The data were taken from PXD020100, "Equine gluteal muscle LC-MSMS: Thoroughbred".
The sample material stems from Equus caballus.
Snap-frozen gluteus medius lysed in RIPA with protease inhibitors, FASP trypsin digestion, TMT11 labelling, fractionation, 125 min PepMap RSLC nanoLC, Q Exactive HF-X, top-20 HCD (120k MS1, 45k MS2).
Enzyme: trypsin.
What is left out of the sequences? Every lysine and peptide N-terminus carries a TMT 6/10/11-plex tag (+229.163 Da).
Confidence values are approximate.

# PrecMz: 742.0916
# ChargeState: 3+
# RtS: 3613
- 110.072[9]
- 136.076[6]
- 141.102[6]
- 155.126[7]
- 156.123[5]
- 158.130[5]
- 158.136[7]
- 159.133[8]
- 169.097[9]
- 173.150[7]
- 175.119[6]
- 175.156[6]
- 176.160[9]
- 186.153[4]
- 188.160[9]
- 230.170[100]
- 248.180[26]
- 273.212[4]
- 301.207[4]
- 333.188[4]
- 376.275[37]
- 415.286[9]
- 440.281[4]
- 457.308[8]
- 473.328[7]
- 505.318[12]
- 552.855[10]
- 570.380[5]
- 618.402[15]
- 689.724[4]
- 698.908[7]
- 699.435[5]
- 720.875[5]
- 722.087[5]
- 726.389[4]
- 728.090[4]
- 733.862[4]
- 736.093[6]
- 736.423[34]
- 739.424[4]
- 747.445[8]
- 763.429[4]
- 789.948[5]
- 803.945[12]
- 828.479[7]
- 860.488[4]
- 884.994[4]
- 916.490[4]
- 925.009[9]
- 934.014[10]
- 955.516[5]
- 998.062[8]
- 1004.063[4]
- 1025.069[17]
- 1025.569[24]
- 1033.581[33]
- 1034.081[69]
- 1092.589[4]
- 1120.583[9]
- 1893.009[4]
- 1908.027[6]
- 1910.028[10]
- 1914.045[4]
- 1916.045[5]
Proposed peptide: ARIEEYEKELEK (confident, 99%)
Modifications: only the fixed ones
Explained intensity: 45%
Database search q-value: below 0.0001
Protein: ATP synthase peripheral stalk subunit d (ATP5PD, A0A9L0TAI0)
Neutral mass: 2223.253 Da
Ion assignments: 230.170 [cleaved tag], 376.275 [y1], 736.423 [prec-NH3+++], 618.402 [y3], 803.945 [b9++], 505.318 [y2], 552.855 [y5++], 925.009 [b11++], 1120.583 [b7], 457.308 [b2], 747.445 [y4], 828.479 [b5], 698.908 [y7++], 736.093 [prec-H2O+++], 136.076 [immonium Y], 699.435 [b4], 916.490 [b11-NH3++], 763.429 [y8++], 301.207 [b1], 1092.589 [a7], 440.281 [b2-NH3], 739.424 [b8++], 273.212 [a1], 860.488 [b10++]